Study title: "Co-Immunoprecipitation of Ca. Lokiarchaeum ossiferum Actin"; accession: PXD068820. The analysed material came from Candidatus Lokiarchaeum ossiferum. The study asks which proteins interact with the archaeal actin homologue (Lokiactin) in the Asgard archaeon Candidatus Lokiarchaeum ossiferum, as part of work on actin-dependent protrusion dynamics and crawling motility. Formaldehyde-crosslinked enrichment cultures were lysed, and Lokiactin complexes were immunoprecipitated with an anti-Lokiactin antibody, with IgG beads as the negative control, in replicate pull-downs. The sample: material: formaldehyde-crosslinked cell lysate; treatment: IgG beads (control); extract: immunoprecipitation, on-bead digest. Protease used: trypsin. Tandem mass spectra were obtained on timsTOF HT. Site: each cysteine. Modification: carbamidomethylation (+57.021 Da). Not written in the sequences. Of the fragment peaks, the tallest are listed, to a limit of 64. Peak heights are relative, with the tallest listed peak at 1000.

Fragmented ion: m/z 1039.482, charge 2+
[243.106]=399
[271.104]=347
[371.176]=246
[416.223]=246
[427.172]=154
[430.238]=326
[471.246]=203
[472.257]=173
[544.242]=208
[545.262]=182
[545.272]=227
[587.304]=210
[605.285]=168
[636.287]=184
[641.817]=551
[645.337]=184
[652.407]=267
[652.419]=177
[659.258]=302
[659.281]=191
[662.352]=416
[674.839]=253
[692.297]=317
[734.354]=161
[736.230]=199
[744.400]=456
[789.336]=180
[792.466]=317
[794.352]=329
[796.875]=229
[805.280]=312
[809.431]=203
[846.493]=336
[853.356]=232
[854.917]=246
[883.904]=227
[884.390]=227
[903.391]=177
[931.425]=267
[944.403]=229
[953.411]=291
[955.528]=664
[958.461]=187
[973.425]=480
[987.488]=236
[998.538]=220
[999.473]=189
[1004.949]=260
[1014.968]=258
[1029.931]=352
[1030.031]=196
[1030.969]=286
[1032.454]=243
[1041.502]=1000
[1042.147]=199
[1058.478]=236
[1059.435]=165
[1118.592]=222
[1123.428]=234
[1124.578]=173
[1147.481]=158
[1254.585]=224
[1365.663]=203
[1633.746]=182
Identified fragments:
  416.223 y4
  545.272 y5
  955.528 y9
  1118.592 y10
  1633.746 y15
  243.106 b2
  659.281 b6
  1123.428 b10
  427.172 b4-H2O
  1030.969 precursor-NH3++
Best match: NQMAVDEN[+0.9840]GYPLSLEPSGR (prob. 0.50) or other (prob. 0.50)